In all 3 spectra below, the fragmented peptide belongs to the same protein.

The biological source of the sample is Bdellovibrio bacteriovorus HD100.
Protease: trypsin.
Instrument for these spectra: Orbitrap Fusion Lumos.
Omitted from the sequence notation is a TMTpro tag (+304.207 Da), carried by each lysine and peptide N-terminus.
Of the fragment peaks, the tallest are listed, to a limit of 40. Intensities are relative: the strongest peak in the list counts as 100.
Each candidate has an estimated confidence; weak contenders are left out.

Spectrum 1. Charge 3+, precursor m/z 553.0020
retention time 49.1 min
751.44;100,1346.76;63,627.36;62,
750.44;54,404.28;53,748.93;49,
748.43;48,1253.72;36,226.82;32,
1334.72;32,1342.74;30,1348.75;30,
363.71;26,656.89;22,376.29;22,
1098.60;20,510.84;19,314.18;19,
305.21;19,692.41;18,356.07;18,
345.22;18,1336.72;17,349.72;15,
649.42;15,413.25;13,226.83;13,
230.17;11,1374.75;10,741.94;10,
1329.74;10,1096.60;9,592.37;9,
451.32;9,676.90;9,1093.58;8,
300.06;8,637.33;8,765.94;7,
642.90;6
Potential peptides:
* VPSKYEAVR - secure, 99%
Fragment ions:
345.22  y_3
637.33  y_5
1253.72  y_8
627.36  y_8(2+)
404.28  b_1
510.84  b_4(2+)
592.37  b_5(2+)
656.89  b_6(2+)
692.41  b_7(2+)
741.94  b_8(2+)
376.29  a_1
305.21  tag ion

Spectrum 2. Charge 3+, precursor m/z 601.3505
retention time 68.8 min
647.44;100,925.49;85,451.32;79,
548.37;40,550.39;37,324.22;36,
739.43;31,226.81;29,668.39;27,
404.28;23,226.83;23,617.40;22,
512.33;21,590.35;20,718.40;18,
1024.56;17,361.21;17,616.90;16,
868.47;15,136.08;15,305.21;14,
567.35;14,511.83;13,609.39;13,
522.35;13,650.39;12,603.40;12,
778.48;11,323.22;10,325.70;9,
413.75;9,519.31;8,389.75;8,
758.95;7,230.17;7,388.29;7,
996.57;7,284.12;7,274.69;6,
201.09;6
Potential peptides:
* VYTAEGVMPVK - secure, 99%
Fragment ions:
451.32  y_1
550.39  y_2
647.44  y_3
324.22  y_3(2+)
778.48  y_4
389.75  y_4(2+)
404.28  b_1
567.35  b_2
668.39  b_3
739.43  b_4
868.47  b_5
925.49  b_6
1024.56  b_7
650.39  b_3-H2O
996.57  a_7
201.09  int(AE)
136.08  imm. Y
305.21  tag ion

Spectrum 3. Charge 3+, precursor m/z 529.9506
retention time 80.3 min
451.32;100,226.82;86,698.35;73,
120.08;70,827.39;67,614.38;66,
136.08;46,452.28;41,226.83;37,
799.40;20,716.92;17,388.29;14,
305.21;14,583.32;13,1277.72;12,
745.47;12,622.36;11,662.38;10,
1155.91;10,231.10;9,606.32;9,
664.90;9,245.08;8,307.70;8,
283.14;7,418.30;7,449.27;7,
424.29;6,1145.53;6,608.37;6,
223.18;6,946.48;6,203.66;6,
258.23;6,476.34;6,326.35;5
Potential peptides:
* FMDEFYK - secure, 98%
Fragment ions:
451.32  y_1
614.38  y_2
307.70  y_2(2+)
452.28  b_1
583.32  b_2
698.35  b_3
827.39  b_4
424.29  a_1
799.40  a_4
245.08  int(DE)
120.08  imm. F
136.08  imm. Y
305.21  tag ion

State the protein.
Uncharacterized protein (Bd3345, Q6MI31).

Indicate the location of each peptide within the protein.
VYTAEGVMPVK (50-60), VPSKYEAVR (264-272), FMDEFYK (344-350).

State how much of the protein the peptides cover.
Together they cover 27 out of 457 residues (6%).